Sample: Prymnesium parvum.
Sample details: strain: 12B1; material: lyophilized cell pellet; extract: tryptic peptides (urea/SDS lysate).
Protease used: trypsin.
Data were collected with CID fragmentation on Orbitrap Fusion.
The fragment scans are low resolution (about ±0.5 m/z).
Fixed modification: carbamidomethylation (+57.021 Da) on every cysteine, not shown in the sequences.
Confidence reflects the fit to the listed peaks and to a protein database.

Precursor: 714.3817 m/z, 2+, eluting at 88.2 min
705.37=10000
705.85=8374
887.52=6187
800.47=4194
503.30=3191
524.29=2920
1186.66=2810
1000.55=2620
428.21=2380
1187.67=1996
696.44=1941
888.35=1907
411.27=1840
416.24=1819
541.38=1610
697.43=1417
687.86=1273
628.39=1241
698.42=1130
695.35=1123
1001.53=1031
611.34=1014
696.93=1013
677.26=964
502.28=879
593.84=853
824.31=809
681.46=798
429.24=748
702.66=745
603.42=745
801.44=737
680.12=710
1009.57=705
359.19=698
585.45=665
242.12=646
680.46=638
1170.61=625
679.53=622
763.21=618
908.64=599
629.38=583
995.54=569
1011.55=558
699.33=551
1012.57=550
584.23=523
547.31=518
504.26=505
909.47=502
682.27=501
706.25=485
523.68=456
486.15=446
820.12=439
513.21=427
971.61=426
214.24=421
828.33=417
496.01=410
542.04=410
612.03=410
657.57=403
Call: QLWLSSPISGPSR - almost certain, 99%
Molecular formula: C64H102N18O19 | Theoretical neutral mass: 1426.7569 Da | Error: -5.6 ppm | Intensity explained: 65% | Bonds covered: 7 of 12 | Source protein: ferroxidase (AB1Y20_013345, A0AB34INZ2) | Protein positions: 107-119 | Species: Prymnesium parvum | Measured neutral mass: 1426.749 Da
Ion assignments:
705.37=10000 = parent-H2O++
705.85=8374 = ?
887.52=6187 = y9+
800.47=4194 = y8+
503.30=3191 = y5+
524.29=2920 = b4-NH3+
1186.66=2810 = y11+
1000.55=2620 = y10+
428.21=2380 = b3+
1187.67=1996 = y11+ M+1
696.44=1941 = y7-NH3+
888.35=1907 = y9+ M+1
411.27=1840 = b3-NH3+
416.24=1819 = y4+
541.38=1610 = b4+
697.43=1417 = ?
687.86=1273 = ?
628.39=1241 = b5+
698.42=1130 = ?
695.35=1123 = y7-H2O+
1001.53=1031 = y10+ M+1
611.34=1014 = b5-NH3+
696.93=1013 = ?
677.26=964 = ?
502.28=879 = ?
593.84=853 = y11++
824.31=809 = ?
681.46=798 = ?
429.24=748 = b3+ M+1
702.66=745 = ?
603.42=745 = ?
801.44=737 = y8+ M+1
680.12=710 = ?
1009.57=705 = ?
359.19=698 = y3+
585.45=665 = ?
242.12=646 = b2+
680.46=638 = ?
1170.61=625 = ?
679.53=622 = ?
763.21=618 = ?
908.64=599 = b8-NH3+
629.38=583 = b5+ M+1
995.54=569 = b9-NH3+
1011.55=558 = ?
699.33=551 = ?
1012.57=550 = b9+
584.23=523 = ?
547.31=518 = ?
504.26=505 = y5+ M+1
909.47=502 = ?
682.27=501 = ?
706.25=485 = ?
523.68=456 = ?
486.15=446 = ?
820.12=439 = ?
513.21=427 = ?
971.61=426 = ?
214.24=421 = a2+
828.33=417 = ?
496.01=410 = ?
542.04=410 = ?
612.03=410 = ?
657.57=403 = ?